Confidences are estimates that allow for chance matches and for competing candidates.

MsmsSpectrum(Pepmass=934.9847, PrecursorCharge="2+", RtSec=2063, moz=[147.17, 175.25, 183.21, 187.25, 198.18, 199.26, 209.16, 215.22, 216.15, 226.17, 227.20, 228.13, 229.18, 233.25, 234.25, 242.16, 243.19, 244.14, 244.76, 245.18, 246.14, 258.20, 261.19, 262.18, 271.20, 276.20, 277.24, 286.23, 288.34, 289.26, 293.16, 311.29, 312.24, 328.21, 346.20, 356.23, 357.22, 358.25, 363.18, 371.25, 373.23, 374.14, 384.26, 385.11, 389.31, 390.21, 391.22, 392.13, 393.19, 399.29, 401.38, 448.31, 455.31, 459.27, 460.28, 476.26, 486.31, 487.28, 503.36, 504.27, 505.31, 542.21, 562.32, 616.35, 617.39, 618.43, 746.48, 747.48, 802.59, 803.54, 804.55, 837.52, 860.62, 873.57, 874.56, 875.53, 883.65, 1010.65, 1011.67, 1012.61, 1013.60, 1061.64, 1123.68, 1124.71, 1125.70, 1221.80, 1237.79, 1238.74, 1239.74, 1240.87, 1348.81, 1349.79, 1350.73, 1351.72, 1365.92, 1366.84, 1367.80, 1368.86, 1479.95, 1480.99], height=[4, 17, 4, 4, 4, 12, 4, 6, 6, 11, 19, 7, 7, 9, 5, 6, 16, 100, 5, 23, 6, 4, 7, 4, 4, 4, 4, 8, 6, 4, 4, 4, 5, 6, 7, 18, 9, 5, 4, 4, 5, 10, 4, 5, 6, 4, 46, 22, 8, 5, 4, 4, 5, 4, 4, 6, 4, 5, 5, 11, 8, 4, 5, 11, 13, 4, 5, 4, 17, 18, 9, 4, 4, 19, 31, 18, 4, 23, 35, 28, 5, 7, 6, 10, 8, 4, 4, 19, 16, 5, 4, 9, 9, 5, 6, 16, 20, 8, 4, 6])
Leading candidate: DQFIQNLHAGENTIIR 99%
PTMs: none
Monoisotopic mass: 1867.9541 Da
Error: +0.4 ppm
Share of listed intensity explained: 41%
Backbone bonds with an ion: 14 of 15
Precursor neutral mass: 1867.955 Da
Termini: one end was not made by the enzyme
Stretches of unproven order: D1-Q2
Marked peaks: 175.25 y1, 288.34 y2, 401.38 y3, 616.35 y5, 802.59 y7, 873.57 y8, 1010.65 y9, 1123.68 y10, 1237.79 y11, 1365.92 y12, 244.14 b2, 391.22 b3, 504.27 b4, 746.48 b6, 1124.71 b10, 1367.80 b12, 271.20 y2-NH3, 384.26 y3-NH3, 1348.81 y12-NH3, 226.17 b2-H2O, 227.20 b2-NH3, 373.23 b3-H2O, 374.14 b3-NH3, 486.31 b4-H2O, 487.28 b4-NH3, 1349.79 b12-H2O, 216.15 a2, 363.18 a3, 476.26 a4, 1125.70 b10 13C, 1368.86 b12 13C

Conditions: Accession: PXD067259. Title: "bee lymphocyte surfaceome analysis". The sample analysed here came from Apis mellifera. Experimental condition: material: hemocytes; extract: cell-surface tryptic shaving peptides. The protein sample was treated with trypsin for digestion. Instrument: Orbitrap Exploris 240 (fragmentation by HCD). MS2 resolution: low (0.5 m/z tolerance).